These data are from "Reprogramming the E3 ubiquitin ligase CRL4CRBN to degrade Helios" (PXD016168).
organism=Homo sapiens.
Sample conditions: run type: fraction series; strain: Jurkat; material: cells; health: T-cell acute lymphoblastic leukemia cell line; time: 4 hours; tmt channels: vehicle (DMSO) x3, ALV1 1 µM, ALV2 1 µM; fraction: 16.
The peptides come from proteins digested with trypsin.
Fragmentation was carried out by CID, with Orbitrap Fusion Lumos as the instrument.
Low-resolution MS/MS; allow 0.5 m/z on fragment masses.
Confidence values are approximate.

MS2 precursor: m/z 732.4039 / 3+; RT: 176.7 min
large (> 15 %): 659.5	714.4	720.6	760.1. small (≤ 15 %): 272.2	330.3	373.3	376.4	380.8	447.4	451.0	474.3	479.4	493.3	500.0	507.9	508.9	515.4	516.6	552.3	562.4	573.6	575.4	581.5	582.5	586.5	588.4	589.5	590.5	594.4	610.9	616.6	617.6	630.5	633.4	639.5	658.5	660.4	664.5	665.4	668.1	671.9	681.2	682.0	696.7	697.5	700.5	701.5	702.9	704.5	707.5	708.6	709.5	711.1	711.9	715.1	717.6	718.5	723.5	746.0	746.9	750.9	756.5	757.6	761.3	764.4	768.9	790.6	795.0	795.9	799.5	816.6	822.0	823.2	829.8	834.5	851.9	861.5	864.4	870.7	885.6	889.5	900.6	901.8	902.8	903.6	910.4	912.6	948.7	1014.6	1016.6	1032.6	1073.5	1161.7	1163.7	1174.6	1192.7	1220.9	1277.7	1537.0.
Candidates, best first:
#1 (tmt)-LGN(deam)TISSLFGGGTTPDAK(tmt) | very likely, 95%
Modified residues: a TMT 6/10/11-plex tag on the N-terminus, deamidation on N3 and a TMT 6/10/11-plex tag on K18
Share of listed intensity explained: 38%
Cleavages seen: 13 of 17
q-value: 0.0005
Organism: Homo sapiens
Observed mass: 2194.190 Da
Order taken from the database: L1-N3, I5-S6, S7-L8
Annotation: 376.4 y1 | 447.4 y2 | 562.4 y3 | 659.5 y4 | 861.5 y6 | 1032.6 y9 | 590.5 y10^2 | 790.6 y14^2 | 515.4 b3 | 816.6 b6 | 1016.6 b8 | 1163.7 b9 | 1220.9 b10 | 610.9 b10^2 | 1277.7 b11 | 718.5 b13^2 | 1537.0 b14 | 799.5 b6-17 | 760.1 b14-18^2 | 660.4 y4 isotope